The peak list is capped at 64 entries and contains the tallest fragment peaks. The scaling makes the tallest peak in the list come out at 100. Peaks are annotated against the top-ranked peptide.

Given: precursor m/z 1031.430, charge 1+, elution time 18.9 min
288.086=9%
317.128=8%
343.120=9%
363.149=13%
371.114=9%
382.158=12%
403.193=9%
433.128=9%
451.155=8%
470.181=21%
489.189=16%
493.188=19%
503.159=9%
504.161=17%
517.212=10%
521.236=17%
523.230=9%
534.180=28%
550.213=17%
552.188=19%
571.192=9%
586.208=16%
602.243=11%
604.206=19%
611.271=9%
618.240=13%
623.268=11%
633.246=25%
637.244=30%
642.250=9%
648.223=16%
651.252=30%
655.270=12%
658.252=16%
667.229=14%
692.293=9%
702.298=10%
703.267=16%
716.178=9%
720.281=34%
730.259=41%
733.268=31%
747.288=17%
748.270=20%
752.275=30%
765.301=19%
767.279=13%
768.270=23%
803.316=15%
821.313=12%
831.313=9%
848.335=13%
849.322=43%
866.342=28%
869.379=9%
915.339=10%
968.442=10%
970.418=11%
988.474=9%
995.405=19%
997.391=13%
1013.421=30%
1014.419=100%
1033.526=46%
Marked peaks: [(493.19, "b4+"), (550.21, "b5+ +G"), (651.25, "b6+ +T"), (765.30, "b7+ +N"), (866.34, "b8+ +T"), (521.24, "y5-H2O+"), (637.24, "y6-NH3+"), (752.28, "y7-NH3+"), (915.34, "y8-NH3+"), (633.25, "b6-H2O+"), (747.29, "b7-H2O+"), (748.27, "b7-NH3+"), (848.34, "b8-H2O+"), (849.32, "b8-NH3+"), (623.27, "a6+"), (1013.42, "p-H2O+"), (1014.42, "p-NH3+")]
Match: VYDDGTNTF (secure)
Calculated mass: 1030.4244 Da | Intensity explained: 40% | Cleavages seen: 5 of 8 | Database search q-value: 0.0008 | Protein: Phosphatidylserine synthase 2 (PTDSS2, Q9BVG9) | Organism: Homo sapiens

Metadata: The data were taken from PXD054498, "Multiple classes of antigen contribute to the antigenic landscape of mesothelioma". The sample was taken from Homo sapiens. Pleural effusion cells lysed; HLA class I complexes immunoprecipitated with W6/32 on Protein A resin, eluted with 10% acetic acid, filtered through a 5 kDa cutoff; Evosep One Whisper 20 SPD, timsTOF Pro 2 DDA with iRT peptides. Recorded for this sample: material: pleural effusion cells; clinical group: epithelioid malignant pleural mesothelioma; extract: HLA class I peptides (W6/32 immunoprecipitation). Digestion protocol: none (no protease). Data acquired on Bruker Daltonics timsTOF series.